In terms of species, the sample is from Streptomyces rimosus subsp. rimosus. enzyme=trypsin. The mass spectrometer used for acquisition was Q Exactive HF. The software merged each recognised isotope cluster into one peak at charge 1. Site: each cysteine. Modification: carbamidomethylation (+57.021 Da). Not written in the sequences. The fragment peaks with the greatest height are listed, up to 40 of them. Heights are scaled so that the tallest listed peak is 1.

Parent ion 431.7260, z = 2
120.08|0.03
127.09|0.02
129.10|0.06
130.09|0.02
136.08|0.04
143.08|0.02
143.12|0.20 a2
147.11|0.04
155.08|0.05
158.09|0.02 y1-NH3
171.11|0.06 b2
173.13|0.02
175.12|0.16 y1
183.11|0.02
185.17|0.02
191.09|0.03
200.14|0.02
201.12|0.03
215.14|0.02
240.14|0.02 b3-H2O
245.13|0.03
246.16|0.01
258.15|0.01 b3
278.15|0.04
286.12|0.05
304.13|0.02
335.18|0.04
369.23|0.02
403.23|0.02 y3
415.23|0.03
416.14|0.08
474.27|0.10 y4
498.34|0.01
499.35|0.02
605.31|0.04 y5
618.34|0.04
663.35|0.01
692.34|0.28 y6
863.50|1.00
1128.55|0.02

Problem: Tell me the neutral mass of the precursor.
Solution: It comes to 861.437 Da, via (m/z − 1.00728) × 2.

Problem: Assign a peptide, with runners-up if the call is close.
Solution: GISMAIDR
Conf.: 98%